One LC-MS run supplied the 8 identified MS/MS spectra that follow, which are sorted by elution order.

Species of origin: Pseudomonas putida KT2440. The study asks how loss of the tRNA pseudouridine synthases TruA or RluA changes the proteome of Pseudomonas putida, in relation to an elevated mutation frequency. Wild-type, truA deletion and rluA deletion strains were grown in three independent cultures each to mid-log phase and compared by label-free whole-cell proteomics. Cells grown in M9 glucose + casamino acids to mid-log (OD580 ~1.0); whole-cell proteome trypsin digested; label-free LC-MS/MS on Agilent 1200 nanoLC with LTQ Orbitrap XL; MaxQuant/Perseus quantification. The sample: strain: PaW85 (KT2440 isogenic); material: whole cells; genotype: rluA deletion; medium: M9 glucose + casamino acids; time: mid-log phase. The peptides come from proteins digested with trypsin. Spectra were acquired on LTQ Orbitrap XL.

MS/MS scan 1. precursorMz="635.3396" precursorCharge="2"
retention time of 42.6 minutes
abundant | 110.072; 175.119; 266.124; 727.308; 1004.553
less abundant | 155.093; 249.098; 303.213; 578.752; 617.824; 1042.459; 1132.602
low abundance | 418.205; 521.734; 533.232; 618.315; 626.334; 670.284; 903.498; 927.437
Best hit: HQTMLINEKR 99%
Intensity explained: 66% | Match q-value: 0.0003 | Protein match: Probable Fe(2+)-trafficking protein (PP_0285, Q88R49) | Residues whose order the peaks leave open: M4-E8
Fragment annotation: 110.072 is immonium H; 1004.553 is y8; 266.124 is b2; 175.119 is y1; 249.098 is b2-NH3; 1132.602 is y9; 303.213 is y2; 626.334 is precursor-H2O 2+; 903.498 is y7
Likely co-fragmented peptide: INDSLGHDAGDR (2+), giving 418.205 is y4; 533.232 is y5; 670.284 is y6; 727.308 is y7; 1042.459 is y10

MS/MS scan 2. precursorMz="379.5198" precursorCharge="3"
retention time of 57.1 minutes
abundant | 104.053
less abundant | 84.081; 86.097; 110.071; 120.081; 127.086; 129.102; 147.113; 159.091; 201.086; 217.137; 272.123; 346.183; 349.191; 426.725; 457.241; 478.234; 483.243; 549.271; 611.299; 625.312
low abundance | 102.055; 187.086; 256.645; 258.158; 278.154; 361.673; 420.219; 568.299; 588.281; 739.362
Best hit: GKAEAMAEAMK 99%
Intensity explained: 60% | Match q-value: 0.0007 | Protein match: NADH-quinone oxidoreductase subunit G (nuoG, Q88FH2) | Residues whose order the peaks leave open: G1-A5
Fragment annotation: 104.053 is immonium M; 549.271 is y5; 129.102 is y1-H2O; 84.081 is immonium K-NH3; 272.123 is internal AEA; 147.113 is y1; 349.191 is y3; 201.086 is internal AE; 457.241 is b5; 478.234 is y4; 120.081 is b3-H2O 2+; 278.154 is y2; 102.055 is immonium E; 588.281 is b6

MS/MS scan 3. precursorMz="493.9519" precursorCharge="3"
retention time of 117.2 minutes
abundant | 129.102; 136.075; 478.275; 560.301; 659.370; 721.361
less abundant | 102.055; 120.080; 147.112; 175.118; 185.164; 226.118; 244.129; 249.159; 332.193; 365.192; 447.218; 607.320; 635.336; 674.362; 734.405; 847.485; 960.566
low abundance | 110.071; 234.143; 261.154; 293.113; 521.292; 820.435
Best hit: IYDKLLVNSSLSK 99%
Intensity explained: 40% | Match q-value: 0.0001 | Protein match: Protein kinase (yeaG, Q88QU0) | Residues whose order the peaks leave open: I1-K4, S9-L11
Fragment annotation: 129.102 is y1-H2O; 136.075 is immonium Y; 249.159 is a2; 847.485 is y8; 635.336 is y6; 734.405 is y7; 960.566 is y9; 147.112 is y1; 521.292 is y5; 261.154 is y5 2+; 234.143 is y2
Likely co-fragmented peptide: HGAVLENVVLDANK (3+), giving 332.193 is y3; 365.192 is b4; 447.218 is y4; 478.275 is b5; 560.301 is y5; 607.320 is b6; 659.370 is y6; 721.361 is b7

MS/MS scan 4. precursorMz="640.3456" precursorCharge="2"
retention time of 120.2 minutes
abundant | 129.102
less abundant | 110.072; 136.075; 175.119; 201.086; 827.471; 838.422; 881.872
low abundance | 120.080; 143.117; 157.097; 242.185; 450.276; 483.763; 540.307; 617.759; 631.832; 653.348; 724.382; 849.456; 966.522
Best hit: AEIKNAMAYLR 99%
Intensity explained: 36% | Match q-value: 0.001 | Protein match: DNA helicase II (uvrD, Q88C31) | Residues whose order the peaks leave open: A1-E2, M7-L10
Fragment annotation: 838.422 is y7; 175.119 is y1; 136.075 is immonium Y; 201.086 is b2; 966.522 is y8; 631.832 is precursor-NH3 2+; 724.382 is y6; 483.763 is y8 2+; 540.307 is y9 2+; 653.348 is y5

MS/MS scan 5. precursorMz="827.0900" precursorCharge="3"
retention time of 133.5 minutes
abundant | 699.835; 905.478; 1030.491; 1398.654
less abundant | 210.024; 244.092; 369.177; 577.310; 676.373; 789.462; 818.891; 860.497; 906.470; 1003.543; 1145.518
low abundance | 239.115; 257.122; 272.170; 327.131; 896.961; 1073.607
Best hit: ETGGEPVPQSHSTVNVALVYAAPR 90%
Intensity explained: 51% | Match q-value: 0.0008 | Protein match: BPL/LPL catalytic domain-containing protein (PP_0423, Q88QR5) | Residues whose order the peaks leave open: E1-E5, P6-V7, P8-V14, N15-V16, Y20-A22, P23-R24
Fragment annotation: 905.478 is y17 2+; 1003.543 is y19 2+; 860.497 is y8; 676.373 is y6; 789.462 is y7; 577.310 is y5; 244.092 is internal GGE; 1073.607 is y10; 327.131 is b4-H2O; 272.170 is y2; 896.961 is y17-NH3 2+

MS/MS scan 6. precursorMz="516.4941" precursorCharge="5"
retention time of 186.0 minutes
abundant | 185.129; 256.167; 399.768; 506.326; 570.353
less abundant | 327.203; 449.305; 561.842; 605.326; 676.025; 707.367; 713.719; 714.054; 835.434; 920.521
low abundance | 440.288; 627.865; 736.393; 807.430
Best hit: ALAAIIDLKGDNEDQNVGIALLRR 90%
Intensity explained: 87% | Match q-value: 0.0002 | Protein match: Chaperonin GroEL (groEL, Q88N55) | Residues whose order the peaks leave open: A1-L2, D7-K9, G10-E13, G18-R24
Fragment annotation: 399.768 is y7 2+; 506.326 is y9 2+; 256.167 is b3; 185.129 is b2; 570.353 is y10 2+; 327.203 is b4; 449.305 is y8 2+; 561.842 is y10-NH3 2+; 835.434 is y15 2+; 714.054 is y19 3+ isotope; 676.025 is y18 3+; 713.719 is y19 3+; 627.865 is y11 2+; 440.288 is b5

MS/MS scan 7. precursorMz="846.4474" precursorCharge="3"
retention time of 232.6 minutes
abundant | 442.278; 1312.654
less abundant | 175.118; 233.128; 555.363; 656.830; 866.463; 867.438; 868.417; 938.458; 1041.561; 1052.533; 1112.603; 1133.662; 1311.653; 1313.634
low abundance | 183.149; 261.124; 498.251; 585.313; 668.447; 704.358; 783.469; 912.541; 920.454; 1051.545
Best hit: RGPGEQLSSTLADLAEEDLLPVAR 90%
Intensity explained: 55% | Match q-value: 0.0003 | Protein match: Phosphoenolpyruvate carboxylase (ppc, Q88MR4) | Residues whose order the peaks leave open: R1-D13, P21-A23
Fragment annotation: 442.278 is y4; 1312.654 is b13; 1041.561 is y9; 656.830 is b13 2+; 1112.603 is y10; 555.363 is y5; 175.118 is y1; 498.251 is b10-H2O 2+; 783.469 is y7; 668.447 is y6

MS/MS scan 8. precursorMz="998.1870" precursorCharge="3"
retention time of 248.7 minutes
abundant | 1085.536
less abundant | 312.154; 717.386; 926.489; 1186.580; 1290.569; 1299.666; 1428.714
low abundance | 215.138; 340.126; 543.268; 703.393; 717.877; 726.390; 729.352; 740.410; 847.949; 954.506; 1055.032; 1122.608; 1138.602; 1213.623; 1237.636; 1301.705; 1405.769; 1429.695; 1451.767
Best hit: IRGQIGDWPVDLTIELTPEEWAQLGR 90%
Intensity explained: 85% | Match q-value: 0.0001 | Protein match: Uncharacterized protein (PP_0509, Q88QI3) | Residues whose order the peaks leave open: I1-D7, P9-V10, L12-T13, P18-R26
Fragment annotation: 1085.536 is y9; 1186.580 is y10; 926.489 is b8; 717.386 is b13-H2O 2+; 1299.666 is y11; 1428.714 is y12; 312.154 is internal PVD; 740.410 is b7; 1237.636 is b11; 1122.608 is b10; 717.877 is b13-NH3 2+; 543.268 is y9 2+; 215.138 is internal LT; 954.506 is b17 2+; 1451.767 is b13; 726.390 is b13 2+